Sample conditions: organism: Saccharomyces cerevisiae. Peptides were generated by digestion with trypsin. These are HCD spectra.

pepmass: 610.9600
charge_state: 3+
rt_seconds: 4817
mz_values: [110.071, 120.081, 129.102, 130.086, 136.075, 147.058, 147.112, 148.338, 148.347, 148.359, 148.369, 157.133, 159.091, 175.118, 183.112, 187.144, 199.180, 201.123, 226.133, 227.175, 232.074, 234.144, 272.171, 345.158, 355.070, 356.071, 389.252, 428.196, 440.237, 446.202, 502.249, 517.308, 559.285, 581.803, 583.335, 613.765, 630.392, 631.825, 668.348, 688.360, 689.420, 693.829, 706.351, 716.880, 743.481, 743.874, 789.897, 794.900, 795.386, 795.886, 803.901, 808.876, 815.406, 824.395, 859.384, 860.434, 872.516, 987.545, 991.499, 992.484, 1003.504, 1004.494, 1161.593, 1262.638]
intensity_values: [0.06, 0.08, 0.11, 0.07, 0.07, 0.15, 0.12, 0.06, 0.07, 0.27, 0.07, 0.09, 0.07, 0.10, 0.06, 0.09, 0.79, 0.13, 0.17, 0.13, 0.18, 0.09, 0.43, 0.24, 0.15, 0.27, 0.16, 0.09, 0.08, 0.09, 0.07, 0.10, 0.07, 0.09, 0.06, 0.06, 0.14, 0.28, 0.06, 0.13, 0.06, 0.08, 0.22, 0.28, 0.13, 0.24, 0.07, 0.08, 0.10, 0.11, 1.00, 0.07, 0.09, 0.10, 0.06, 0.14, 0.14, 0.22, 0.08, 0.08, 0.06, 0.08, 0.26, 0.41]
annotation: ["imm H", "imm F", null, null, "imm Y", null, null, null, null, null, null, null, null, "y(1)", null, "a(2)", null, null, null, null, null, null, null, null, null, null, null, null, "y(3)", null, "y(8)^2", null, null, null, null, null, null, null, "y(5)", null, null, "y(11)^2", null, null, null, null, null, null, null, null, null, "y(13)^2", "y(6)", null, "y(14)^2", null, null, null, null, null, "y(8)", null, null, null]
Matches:
1. LTTEYGYSTFIDHQR [probable, 90%]
Modified residues: none
Formula: C82H119N21O27
Calculated mass: 1829.8584 Da
Mass error: -0.1 ppm
Order taken from the database: T3-E4, Y5-Y7, S8-T9, I11-D12, H13-Q14